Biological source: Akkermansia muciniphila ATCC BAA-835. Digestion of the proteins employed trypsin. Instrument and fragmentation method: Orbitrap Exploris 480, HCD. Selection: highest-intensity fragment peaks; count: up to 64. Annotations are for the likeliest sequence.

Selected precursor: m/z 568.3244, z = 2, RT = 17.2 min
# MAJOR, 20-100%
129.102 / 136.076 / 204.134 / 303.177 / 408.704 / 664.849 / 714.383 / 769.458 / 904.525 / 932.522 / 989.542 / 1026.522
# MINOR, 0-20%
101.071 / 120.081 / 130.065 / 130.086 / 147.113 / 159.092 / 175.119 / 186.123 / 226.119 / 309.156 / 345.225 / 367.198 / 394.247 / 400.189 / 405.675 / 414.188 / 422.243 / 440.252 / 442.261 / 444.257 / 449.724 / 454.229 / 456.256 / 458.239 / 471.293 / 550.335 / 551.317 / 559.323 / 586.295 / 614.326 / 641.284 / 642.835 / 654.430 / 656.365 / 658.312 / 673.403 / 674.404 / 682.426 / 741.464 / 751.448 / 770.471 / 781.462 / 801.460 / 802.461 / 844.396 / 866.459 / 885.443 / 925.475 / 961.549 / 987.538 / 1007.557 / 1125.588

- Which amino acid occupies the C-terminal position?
  Lysine [K].

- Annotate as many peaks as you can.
  y1 = 147.113; y2 = 204.134; y3 = 367.198; y4 = 454.229; y8 = 866.459; b4 = 456.256; b6 = 682.426; b7 = 769.458; b8 = 932.522; b9 = 989.542; y1-H2O = 129.102; y1-NH3 = 130.086; y2-H2O = 186.123; b7-H2O = 751.448; a6 = 654.430; a7 = 741.464; a8 = 904.525; a9 = 961.549; p-H2O++ = 559.323; imm. Y = 136.076

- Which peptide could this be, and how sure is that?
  {"LRGEIISYGK": "fairly confident"}
Apparently also in the isolation window: KDKDGNWVTSVRPTTPADQR, charge 4, m/z 568.54; its peaks: y1 = 175.119; y2 = 303.177; y5 = 586.295; b6 = 658.312; b7 = 844.396; y8 = 885.443